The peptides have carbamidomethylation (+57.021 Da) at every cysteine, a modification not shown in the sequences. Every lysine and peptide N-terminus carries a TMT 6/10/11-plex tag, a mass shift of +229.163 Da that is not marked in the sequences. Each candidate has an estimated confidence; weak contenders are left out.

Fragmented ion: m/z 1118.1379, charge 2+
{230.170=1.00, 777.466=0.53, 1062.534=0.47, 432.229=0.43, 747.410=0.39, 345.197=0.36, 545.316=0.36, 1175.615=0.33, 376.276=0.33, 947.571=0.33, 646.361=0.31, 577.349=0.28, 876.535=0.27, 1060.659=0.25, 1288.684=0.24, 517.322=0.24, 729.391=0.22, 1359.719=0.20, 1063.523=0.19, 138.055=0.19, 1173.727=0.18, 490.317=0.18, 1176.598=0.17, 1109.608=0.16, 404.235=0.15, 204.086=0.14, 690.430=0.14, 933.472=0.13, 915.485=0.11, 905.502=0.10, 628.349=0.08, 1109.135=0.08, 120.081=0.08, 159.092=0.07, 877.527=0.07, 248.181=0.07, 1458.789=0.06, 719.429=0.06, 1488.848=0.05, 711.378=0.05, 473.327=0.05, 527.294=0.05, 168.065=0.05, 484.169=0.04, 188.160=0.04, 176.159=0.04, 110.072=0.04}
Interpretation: DSITTWEILAVSLSNK
P(correct): 99%
Competing matches: n/a
Calculated mass: 2234.2564 Da
Cleavages seen: 15 of 15
Protein match: Complement C3 (C3, A0ABI8ASK7)
Protein's organism: Felis catus
Measured neutral mass: 2234.261 Da
Order taken from the database: none
Fragment annotation: imm(W) = 159.09; tag ion = 230.17; b1 = 345.20; y1 = 376.28; a2 = 404.24; b2 = 432.23; y2 = 490.32; a3 = 517.32; b3-H2O = 527.29; b3 = 545.32; y3 = 577.35; b4-H2O = 628.35; b4 = 646.36; y4 = 690.43; b5-H2O = 729.39; b5 = 747.41; y5 = 777.47; y6 = 876.54; b6-H2O = 915.49; b6 = 933.47; y7 = 947.57; y8 = 1060.66; b7 = 1062.53; parent-H2O^2 = 1109.14; parent-NH3^2 = 1109.61; y9 = 1173.73; b8 = 1175.62; b9 = 1288.68; b10 = 1359.72; b11 = 1458.79; y11 = 1488.85

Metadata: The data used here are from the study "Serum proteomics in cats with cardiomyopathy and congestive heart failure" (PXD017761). Taxon: Felis catus. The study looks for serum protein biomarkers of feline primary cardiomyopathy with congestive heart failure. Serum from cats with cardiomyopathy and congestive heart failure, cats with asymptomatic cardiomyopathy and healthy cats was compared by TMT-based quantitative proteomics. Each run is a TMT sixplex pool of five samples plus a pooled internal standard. The enzyme used for digestion was trypsin. Measurements were performed with Q Exactive as the instrument.